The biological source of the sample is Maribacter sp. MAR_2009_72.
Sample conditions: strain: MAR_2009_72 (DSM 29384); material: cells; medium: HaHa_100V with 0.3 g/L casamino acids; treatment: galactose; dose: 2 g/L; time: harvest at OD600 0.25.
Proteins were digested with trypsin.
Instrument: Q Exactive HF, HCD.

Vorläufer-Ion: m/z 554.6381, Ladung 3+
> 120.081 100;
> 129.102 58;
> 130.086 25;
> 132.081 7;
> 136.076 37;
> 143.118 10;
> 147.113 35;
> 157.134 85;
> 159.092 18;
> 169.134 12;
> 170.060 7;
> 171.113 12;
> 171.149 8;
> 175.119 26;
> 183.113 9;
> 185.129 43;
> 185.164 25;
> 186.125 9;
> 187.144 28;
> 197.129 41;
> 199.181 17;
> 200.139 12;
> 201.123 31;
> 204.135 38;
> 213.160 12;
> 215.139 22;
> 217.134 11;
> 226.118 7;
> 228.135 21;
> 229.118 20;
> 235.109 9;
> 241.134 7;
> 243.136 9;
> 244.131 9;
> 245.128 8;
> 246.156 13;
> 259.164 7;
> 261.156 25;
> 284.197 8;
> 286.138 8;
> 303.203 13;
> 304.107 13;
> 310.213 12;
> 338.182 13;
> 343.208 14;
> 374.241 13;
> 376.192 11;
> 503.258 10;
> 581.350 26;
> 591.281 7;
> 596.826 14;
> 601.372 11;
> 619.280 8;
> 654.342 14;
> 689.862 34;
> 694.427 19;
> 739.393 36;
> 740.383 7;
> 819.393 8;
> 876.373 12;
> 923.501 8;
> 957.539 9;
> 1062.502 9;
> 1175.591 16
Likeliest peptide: ALVADMLDRFNIVGK
Conf.: 99%
Modified residues: none
Elemental formula: C74H124N20O21S
Cleavages seen: 7 of 14
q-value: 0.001
Stretches of unproven order: A1-L2, M6-I12
Peak annotations:
120.081 → immonium F
129.102 → y1-H2O
130.086 → y1-NH3
147.113 → y1
157.134 → a2
185.129 → b2
186.125 → y2-H2O
204.135 → y2
284.197 → b3
286.138 → VAD internal
303.203 → y3
596.826 → y10(2+)
654.342 → y11(2+)
689.862 → y12(2+)
739.393 → y13(2+)